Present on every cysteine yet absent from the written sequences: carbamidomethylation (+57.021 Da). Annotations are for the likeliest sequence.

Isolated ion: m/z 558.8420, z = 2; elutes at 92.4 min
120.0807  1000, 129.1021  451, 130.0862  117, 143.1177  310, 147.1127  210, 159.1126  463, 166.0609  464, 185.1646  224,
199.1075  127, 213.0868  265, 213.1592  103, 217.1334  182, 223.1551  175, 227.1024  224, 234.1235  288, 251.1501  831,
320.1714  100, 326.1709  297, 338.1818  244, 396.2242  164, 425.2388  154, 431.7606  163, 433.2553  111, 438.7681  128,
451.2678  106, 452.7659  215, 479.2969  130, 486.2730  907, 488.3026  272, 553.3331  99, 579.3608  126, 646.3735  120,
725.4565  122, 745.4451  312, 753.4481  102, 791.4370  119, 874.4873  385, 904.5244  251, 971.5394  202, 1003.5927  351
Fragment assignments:
129.1021: y(1)-H2O
130.0862: y(1)-NH3
147.1127: y(1)
185.1646: a(2)
213.1592: b(2)
425.2388: b(4)
452.7659: y(7)^2
579.3608: y(4)
904.5244: y(7)
Best hit: VLDPLYLRK
Assignment confidence: 60%
Not ruled out: something unlisted, probability 40%
Measured neutral mass: 1115.669 Da

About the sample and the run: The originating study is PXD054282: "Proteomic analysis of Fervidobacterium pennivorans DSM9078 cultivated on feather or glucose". Derived from Fervidobacterium pennivorans DSM 9078. Conditions of this sample: strain: DSM 9078; genome: CP003260. Protein digestion was performed with trypsin. The peptides were measured on Orbitrap Exploris 480.